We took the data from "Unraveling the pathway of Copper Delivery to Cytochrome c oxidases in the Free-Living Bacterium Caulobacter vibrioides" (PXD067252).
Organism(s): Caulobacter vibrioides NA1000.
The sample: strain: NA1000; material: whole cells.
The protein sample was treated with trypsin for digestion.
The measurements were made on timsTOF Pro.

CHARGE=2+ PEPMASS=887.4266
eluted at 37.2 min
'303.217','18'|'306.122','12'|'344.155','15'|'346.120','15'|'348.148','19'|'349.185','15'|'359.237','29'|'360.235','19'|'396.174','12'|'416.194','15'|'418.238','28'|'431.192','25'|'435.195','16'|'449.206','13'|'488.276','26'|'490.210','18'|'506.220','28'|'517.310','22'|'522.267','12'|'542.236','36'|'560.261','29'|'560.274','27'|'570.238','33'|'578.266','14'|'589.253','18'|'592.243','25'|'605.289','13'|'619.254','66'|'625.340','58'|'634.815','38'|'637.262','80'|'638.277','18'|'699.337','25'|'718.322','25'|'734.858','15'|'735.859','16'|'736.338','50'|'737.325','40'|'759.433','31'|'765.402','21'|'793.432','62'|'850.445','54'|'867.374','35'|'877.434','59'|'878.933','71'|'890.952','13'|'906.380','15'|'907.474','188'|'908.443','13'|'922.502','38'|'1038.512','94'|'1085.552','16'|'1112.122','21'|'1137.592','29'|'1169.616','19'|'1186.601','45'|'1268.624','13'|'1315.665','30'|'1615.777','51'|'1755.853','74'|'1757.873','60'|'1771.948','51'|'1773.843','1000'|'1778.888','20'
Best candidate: GTFAEMVMGGPAHEAIR
How sure: near certain
Other possibilities: n/a
Modifications: none | Chemical formula: C76H120N22O23S2 | Calculated monoisotopic mass: 1772.8338 Da | Error: +2.7 ppm | Intensity explained: 65% | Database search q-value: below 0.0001 | Protein match: S-adenosylmethionine-dependent methyltransferase (CCNA_03449, A0A0H3CDB0) | Protein's organism: Caulobacter vibrioides | Neutral mass: 1772.839 Da | Stretches of unproven order: G1-T2, P11-A12, A15-R17
Peak assignments: 359.237 (y3+) | 435.195 (internal-PAHE) | 449.206 (internal-TFAE) | 488.276 (y4+) | 506.220 (b5+) | 619.254 (b6-H2O+) | 625.340 (y5+) | 634.815 (y12++) | 637.262 (b6+) | 699.337 (y13++) | 718.322 (b7-H2O+) | 734.858 (y14++) | 736.338 (b7+) | 793.432 (y7+) | 850.445 (y8+) | 867.374 (b8+) | 906.380 (b9-H2O+) | 907.474 (y9+) | 1038.512 (y10+) | 1137.592 (y11+) | 1268.624 (y12+) | 1615.777 (y15+) | 1773.843 (p+)